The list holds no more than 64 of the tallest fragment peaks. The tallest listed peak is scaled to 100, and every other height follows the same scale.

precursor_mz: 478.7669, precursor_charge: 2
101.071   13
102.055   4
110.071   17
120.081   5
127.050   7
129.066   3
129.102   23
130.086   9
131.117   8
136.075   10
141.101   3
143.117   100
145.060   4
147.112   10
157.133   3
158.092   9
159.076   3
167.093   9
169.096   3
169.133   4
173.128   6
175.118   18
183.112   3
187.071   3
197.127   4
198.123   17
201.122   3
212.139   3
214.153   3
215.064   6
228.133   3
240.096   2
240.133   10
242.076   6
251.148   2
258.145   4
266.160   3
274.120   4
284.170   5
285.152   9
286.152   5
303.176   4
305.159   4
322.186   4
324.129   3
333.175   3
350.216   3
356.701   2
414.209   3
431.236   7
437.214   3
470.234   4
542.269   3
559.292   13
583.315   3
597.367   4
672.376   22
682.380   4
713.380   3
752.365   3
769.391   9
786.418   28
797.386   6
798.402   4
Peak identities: 175.118 = y1, 303.176 = y2, 431.236 = y3, 559.292 = y4, 672.376 = y5, 786.418 = y6, 285.152 = b2, 158.092 = y1-NH3, 286.152 = y2-NH3, 414.209 = y3-NH3, 542.269 = y4-NH3, 769.391 = y6-NH3, 143.117 = a1, 228.133 = internal NL, 101.071 = immonium Q
Candidates: {"[+57.0215]-INLQQQR": 0.90}
Formula: C39H69N15O13 | Bonds covered: 6 of 6 | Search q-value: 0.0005 | Neutral mass: 955.519 Da | Order taken from the database: none

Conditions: Proteins were proteolysed with trypsin. The peptide ions were fragmented by HCD; the mass spectrometer was Q Exactive HF.